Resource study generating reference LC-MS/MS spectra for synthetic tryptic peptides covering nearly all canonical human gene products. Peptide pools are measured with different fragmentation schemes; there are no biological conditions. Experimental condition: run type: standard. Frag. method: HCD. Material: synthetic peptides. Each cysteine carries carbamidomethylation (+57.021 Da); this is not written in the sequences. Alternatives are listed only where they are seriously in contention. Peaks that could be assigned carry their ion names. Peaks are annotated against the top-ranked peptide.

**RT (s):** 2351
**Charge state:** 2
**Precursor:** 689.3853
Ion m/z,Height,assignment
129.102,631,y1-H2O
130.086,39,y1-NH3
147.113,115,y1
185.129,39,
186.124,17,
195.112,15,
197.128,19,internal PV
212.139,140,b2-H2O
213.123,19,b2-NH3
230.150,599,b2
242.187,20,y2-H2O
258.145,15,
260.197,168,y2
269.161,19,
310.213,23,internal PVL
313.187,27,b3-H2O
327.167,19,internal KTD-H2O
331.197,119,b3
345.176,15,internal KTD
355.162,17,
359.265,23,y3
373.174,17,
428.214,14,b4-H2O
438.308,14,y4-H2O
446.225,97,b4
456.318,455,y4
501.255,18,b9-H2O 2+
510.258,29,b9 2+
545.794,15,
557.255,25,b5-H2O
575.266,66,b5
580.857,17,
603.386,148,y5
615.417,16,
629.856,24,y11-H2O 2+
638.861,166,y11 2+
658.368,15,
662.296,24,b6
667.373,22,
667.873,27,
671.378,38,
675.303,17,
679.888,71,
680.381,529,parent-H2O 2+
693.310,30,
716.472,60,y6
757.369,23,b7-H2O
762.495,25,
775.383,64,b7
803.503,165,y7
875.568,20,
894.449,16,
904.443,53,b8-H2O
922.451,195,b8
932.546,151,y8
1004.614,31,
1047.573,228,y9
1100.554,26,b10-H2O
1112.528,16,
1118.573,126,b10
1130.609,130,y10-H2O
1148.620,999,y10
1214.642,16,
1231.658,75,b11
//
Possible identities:
1) TKTDESLFPVLK - 99%
Modified residues: none
Chemical formula: C63H104N14O20
Calculated mass: 1376.7551 Da
Backbone bonds with an ion: 11 of 11
Observed mass: 1376.756 Da
Order not fixed by the main ion series: none